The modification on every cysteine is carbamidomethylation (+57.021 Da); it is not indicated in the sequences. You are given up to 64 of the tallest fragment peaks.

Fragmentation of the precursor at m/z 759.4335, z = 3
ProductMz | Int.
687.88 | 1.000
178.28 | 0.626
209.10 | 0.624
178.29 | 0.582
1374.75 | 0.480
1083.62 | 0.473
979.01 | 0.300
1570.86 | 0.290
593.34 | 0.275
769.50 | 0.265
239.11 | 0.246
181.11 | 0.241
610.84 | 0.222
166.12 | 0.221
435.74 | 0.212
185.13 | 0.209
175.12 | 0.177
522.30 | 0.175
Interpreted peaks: y1 (175.12); a2 (181.11); AL internal (185.13); b2 (209.10); b5 (522.30); b6 (593.34); y12^2 (610.84); y14^2 (687.88); y7 (769.50); y11 (1083.62); y14 (1374.75); y16 (1570.86)
Possible identities: {"HATLVALPVPGHGAGEPIGILTR": 0.90}
Formula: C103H170N30O28
Precursor error: -0.6 ppm
Explained intensity: 67%
Bonds covered: 9 of 22
Neutral mass: 2275.279 Da
Residues whose order the peaks leave open: H1-A2, T3-V5, P8-V9, P10-G11, G13-E16, P17-T22

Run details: Sample origin: Escherichia coli. Anti-FLAG pulldown with TEV elution; sulfo-SDA crosslinking (50-1000 µM) with UV stimulation at 365 nm; LysC/trypsin digestion; Superdex peptide SEC fractionation; nanoLC on 50 cm EASY-Spray C18; Orbitrap Fusion Lumos DDA with HCD; xiSEARCH. The sample: run type: fraction series; strain: K12; material: affinity pull-down eluate from cell lysate; genotype: SPA-tagged nusG; treatment: anti-FLAG pull-down, bait NusG; extract: sulfo-SDA crosslinked tryptic peptides, peptide size exclusion fraction; fraction: SEC fraction 07. For digestion, trypsin was used. Measurements were performed with Orbitrap Fusion Lumos as the instrument.